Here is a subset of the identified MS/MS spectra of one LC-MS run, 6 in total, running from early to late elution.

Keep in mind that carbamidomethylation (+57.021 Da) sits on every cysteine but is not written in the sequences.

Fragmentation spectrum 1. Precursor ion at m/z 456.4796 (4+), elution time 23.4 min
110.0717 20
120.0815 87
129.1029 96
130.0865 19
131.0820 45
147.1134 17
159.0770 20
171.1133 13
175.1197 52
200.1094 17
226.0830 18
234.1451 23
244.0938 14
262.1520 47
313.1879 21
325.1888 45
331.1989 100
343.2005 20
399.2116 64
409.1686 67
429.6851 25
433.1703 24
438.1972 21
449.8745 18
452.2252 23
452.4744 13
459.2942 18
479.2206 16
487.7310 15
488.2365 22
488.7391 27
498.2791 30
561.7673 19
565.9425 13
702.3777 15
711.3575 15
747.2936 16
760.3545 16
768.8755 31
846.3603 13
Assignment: KSADSDRDVFNEKPSK
Certainty: firm, 99%
Annotation: 331.1989 y3, 129.1029 y1-H2O, 120.0815 immonium F, 768.8755 y13^2, 429.6851 b8-NH3^2, 452.2252 precursor-NH3^4, 234.1451 y2, 313.1879 y3-H2O, 438.1972 b8^2, 130.0865 y1-NH3, 459.2942 y4, 147.1134 y1, 479.2206 b9-NH3^2, 760.3545 b7, 702.3777 y6, 487.7310 b9^2, 711.3575 y12^2, 452.4744 precursor-NH3^4+i

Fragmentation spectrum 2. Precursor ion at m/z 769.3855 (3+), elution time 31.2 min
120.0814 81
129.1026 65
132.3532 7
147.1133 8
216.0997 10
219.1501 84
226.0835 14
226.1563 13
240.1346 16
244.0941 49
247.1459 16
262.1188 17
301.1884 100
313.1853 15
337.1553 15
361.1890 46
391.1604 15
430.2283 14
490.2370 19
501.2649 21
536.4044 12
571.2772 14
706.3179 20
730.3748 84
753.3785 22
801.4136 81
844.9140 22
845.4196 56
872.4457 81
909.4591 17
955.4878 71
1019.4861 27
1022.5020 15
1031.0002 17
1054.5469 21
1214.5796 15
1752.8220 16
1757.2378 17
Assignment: VFNEKPSKEEVM(+15.99)AATQAEGPK
Certainty: firm, 99%
Annotation: 301.1884 y3, 730.3748 y7, 219.1501 a2, 801.4136 y8, 120.0814 immonium F, 872.4457 y9, 955.4878 y10-CH4SO, 129.1026 y1-H2O, 244.0941 NE internal, 361.1890 b3, 1019.4861 y10, 753.3785 b13^2, 844.9140 y16^2, 501.2649 y5, 490.2370 b4, 262.1188 FN internal, 247.1459 b2, 391.1604 FNE internal, 313.1853 KPS internal, 226.0835 NE-H2O internal, 430.2283 y4, 571.2772 PSKEE internal, 226.1563 y2-H2O, 216.0997 NE-CO internal, 147.1133 y1

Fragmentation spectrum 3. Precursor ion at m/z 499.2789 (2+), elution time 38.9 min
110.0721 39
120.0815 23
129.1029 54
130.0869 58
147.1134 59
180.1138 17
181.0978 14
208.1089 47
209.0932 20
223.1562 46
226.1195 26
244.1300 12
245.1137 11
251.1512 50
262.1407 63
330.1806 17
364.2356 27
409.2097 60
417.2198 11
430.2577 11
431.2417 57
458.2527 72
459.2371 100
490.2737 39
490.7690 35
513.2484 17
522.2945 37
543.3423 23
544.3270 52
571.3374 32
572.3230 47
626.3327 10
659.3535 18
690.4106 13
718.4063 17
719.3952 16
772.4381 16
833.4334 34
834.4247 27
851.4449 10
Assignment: QPLHIFDK
Certainty: firm, 99%
Annotation: 459.2371 b4-NH3, 458.2527 b4-H2O, 262.1407 y2, 409.2097 y3, 147.1134 y1, 130.0869 y1-NH3, 129.1029 y1-H2O, 251.1512 LH internal, 572.3230 b5-NH3, 208.1089 b2-H2O, 223.1562 LH-CO internal, 110.0721 immonium H, 490.2737 precursor-H2O^2, 522.2945 y4, 490.7690 precursor-NH3^2, 833.4334 b7-H2O, 571.3374 b5-H2O, 834.4247 b7-NH3, 364.2356 LHI internal, 226.1195 b2, 120.0815 immonium F, 209.0932 b2-NH3, 659.3535 y5, 718.4063 b6-H2O, 513.2484 HIFD internal, 330.1806 y5^2, 719.3952 b6-NH3, 772.4381 y6, 244.1300 y2-H2O, 417.2198 b7-H2O^2, 245.1137 y2-NH3, 851.4449 b7

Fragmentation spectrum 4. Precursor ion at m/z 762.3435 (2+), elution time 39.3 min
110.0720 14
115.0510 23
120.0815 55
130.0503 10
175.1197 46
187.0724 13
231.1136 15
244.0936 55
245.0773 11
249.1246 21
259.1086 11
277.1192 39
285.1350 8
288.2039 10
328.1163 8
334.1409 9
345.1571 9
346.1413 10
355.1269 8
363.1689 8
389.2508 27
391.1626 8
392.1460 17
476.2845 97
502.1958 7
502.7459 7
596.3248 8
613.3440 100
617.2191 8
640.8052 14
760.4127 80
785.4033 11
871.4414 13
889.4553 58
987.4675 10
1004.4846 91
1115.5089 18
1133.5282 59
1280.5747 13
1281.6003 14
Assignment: GGEFEDEFHSTLR
Certainty: firm, 99%
Annotation: 613.3440 y5, 476.2845 y4, 1004.4846 y8, 760.4127 y6, 1133.5282 y9, 889.4553 y7, 244.0936 b3, 120.0815 immonium F, 175.1197 y1, 277.1192 EF internal, 389.2508 y3, 115.0510 b2, 249.1246 EF-CO internal, 1115.5089 y9-H2O, 392.1460 FED internal, 640.8052 y10^2, 110.0720 immonium H, 187.0724 GE internal, 871.4414 y7-H2O, 245.0773 ED internal, 259.1086 EF-H2O internal, 288.2039 y2, 334.1409 GEF internal, 363.1689 a4, 391.1626 b4, 617.2191 b6-H2O, 285.1350 FH internal, 502.1958 b5-H2O, 502.7459 y8^2

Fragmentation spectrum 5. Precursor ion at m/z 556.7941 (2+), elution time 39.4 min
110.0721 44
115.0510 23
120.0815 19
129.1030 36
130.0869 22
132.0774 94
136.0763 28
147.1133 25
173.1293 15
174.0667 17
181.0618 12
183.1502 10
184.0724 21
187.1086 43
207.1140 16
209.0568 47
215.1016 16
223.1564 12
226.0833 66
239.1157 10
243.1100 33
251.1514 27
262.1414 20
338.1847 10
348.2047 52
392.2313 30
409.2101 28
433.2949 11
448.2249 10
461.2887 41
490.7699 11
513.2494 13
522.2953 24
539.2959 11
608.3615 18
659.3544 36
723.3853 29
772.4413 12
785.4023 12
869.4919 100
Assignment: NQPLHIFDK with an M+1 precursor
Certainty: good, 85%
Alternatives: anything else - speculative, 15%
Annotation: 869.4919 y7, 226.0833 b2-NH3, 348.2047 PLH internal, 110.0721 immonium H, 461.2887 PLHI internal, 659.3544 y5, 129.1030 y1-H2O, 243.1100 b2, 723.3853 PLHIFD internal, 409.2101 y3, 251.1514 LH internal, 147.1133 y1, 522.2953 y4, 130.0869 y1-NH3, 262.1414 y2, 120.0815 immonium F, 608.3615 PLHIF internal, 513.2494 HIFD internal, 223.1564 LH-CO internal, 772.4413 y6, 490.7699 y8-NH3^2

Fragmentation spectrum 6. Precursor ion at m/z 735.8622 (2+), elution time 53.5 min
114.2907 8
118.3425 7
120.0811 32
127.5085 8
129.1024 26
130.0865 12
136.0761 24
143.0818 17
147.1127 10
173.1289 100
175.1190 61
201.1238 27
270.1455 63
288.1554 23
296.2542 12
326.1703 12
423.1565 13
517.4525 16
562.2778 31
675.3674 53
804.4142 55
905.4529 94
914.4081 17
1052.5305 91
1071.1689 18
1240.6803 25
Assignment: SLSMFTELQQMR
Certainty: firm, 99%
Annotation: 173.1289 a2, 905.4529 y7, 1052.5305 y8, 270.1455 b3-H2O, 175.1190 y1, 804.4142 y6, 675.3674 y5, 120.0811 immonium F, 562.2778 y4, 201.1238 b2, 288.1554 b3

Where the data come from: Derived from Homo sapiens. The experiment used HCD for fragmentation.